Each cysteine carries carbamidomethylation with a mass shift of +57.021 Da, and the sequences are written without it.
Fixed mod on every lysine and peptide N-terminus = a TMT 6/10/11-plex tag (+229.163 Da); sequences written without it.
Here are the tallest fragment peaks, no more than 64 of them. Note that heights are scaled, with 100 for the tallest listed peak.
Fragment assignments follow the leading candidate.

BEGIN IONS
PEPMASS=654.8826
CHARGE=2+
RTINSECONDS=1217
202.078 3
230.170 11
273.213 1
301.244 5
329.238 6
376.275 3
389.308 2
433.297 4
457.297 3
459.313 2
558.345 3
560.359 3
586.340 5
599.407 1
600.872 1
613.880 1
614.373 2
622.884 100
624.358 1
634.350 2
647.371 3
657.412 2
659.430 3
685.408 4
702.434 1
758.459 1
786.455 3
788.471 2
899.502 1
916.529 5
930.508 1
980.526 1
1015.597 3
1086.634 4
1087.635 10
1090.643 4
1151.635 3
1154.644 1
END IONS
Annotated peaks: 622.884 is p-CH4SO++, 230.170 is whole tag, 329.238 is b1, 301.244 is a1, 586.340 is b3, 916.529 is y6-CH4SO, 685.408 is b4, 560.359 is y3-CH4SO, 457.297 is b2, 376.275 is y1, 659.430 is y4-CH4SO, 558.345 is a3, 786.455 is b5, 788.471 is y5-CH4SO, 459.313 is y2-CH4SO, 657.412 is a4, 980.526 is y6, 758.459 is a5, 624.358 is y3
Call: VQEVTM[Oxidation]K
Estimated confidence: 99%
PTMs: oxidation on M6 | Calculated monoisotopic mass: 1307.7525 Da | Measured neutral mass: 1307.751 Da

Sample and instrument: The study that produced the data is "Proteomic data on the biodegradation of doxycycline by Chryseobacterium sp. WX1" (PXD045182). Taxonomy: Chryseobacterium sp. P567. Recorded for this sample: strain: WX1; material: cells; time: 24 h; medium: doxycycline degradation medium. Digestion enzyme: trypsin. Data were collected with HCD fragmentation on Orbitrap Exploris 480.